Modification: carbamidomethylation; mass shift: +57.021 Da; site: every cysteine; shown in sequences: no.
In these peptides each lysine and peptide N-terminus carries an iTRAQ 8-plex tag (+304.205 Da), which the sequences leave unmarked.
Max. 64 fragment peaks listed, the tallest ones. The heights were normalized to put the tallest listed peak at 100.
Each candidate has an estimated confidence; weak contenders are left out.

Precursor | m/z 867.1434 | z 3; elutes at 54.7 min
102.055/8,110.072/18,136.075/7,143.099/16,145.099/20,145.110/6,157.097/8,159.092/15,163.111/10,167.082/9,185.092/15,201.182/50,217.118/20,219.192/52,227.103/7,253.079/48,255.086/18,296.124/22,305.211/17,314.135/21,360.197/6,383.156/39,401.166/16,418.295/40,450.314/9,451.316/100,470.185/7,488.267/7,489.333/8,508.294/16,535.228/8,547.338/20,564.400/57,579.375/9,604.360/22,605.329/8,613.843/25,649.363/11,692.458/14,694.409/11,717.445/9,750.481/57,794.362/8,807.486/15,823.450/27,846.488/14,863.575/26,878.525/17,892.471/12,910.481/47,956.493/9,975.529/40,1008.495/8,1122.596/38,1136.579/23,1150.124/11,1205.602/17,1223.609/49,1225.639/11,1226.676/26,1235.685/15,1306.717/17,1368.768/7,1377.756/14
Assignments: y1 +K = 451.316 | y2 +L = 564.400 | y3 +W = 750.481 | y4 +L = 863.575 | b1 +L = 418.295 | b2 +E = 547.338 | b3 +F = 694.409 | b4 +E = 823.450 | b5 +S = 910.481 | b7 +PE = 1136.579 | b8 +S = 1223.609 | b5-H2O = 892.471 | b8-H2O = 1205.602 | int(ESP-H2O) = 296.124 | int(ESP) = 314.135 | int(SPES) = 401.166 | immonium E = 102.055 | immonium W = 159.092 | intact tag = 305.211
What it could be: {"LEFESPESPSESLLWLK": "99%"}
Modifications: only the fixed ones
Elemental formula: C106[13C]14H187N25[15N]2O36
Theoretical neutral mass: 2598.4042 Da
Matched intensity: 44%
Precursor neutral mass: 2598.408 Da
Order not fixed by the main ion series: P6-E7, P9-L13

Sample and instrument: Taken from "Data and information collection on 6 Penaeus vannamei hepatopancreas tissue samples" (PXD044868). The sample is from Penaeus vannamei. Conditions of this sample: material: hepatopancreas; treatment: white spot syndrome virus infection; time: 12 h post infection. The peptides come from proteins digested with trypsin. Source instrument: Q Exactive HF.